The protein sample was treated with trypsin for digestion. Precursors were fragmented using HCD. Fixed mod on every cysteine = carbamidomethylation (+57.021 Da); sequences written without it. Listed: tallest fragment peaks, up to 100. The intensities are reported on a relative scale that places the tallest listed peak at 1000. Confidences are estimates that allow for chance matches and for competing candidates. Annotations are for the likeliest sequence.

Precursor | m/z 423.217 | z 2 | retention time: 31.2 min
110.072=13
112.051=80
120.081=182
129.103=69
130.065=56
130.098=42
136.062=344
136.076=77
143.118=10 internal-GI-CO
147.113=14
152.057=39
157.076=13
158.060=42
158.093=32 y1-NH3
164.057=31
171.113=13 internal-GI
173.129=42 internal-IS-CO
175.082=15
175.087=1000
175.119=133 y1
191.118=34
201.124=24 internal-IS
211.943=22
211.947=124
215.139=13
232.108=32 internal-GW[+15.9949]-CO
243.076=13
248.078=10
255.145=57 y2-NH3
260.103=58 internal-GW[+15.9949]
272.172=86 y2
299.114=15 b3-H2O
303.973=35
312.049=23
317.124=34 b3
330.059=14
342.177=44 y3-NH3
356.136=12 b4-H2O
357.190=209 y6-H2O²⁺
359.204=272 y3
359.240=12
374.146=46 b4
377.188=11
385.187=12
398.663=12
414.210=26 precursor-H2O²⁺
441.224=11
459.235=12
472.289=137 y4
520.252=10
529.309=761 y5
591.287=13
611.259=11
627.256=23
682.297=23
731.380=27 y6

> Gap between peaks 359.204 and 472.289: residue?
gap=113.085; residue=leucine or isoleucine (L/I); residue mass=113.084

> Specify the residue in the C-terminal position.
Arginine (R)

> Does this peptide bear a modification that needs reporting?
Yes, as follows: oxidation on W3.

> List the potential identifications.
GGW[+15.9949]GISPR (very likely, 90%)

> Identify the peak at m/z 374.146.
The ion at m/z 374.146 is b4, corresponding to the first 4 residues (GGWG), charge 1+.

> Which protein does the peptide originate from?
Serine/threonine-protein phosphatase 2A catalytic subunit alpha isoform (Ppp2ca, P63330), residues 207 to 214 (not unique: other genes encoding it, 1).

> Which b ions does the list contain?
b3 and b4.